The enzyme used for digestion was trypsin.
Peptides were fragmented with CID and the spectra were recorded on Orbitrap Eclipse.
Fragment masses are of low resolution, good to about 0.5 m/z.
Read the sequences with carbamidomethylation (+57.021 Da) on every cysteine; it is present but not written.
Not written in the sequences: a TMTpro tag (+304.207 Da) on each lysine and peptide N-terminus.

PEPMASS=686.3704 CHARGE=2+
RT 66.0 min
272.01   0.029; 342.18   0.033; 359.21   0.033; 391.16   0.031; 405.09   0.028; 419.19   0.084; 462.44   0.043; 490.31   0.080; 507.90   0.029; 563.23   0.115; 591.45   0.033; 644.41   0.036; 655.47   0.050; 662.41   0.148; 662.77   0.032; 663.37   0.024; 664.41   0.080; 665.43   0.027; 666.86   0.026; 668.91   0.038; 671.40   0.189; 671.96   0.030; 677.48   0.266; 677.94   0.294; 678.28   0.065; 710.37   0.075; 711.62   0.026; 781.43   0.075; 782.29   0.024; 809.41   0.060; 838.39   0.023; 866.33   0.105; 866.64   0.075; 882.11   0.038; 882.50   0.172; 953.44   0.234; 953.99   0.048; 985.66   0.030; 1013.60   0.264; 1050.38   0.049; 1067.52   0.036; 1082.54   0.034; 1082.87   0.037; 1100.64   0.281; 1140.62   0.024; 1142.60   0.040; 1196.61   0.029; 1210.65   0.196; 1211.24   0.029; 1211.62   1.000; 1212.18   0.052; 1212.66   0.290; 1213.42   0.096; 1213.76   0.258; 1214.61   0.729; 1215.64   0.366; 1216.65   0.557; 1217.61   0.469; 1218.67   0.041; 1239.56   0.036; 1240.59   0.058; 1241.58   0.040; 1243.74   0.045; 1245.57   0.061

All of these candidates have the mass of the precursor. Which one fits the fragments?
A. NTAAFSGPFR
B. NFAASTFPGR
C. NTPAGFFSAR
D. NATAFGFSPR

Answer: D, NATAFGFSPR. Matched fragment ions of the b and y series: 10 for A, 4 for B, 3 for C and 16 for D.

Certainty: 0.99
Peak identities: 359.21 [y3]; 563.23 [y5]; 710.37 [y6]; 882.50 [y8]; 953.44 [y9]; 419.19 [b1]; 490.31 [b2]; 591.45 [b3]; 662.41 [b4]; 809.41 [b5]; 1013.60 [b7]; 1100.64 [b8]; 342.18 [y3-NH3]; 644.41 [b4-H2O]; 1082.54 [b8-H2O]; 462.44 [a2]; 677.48 [precursor-H2O 2+]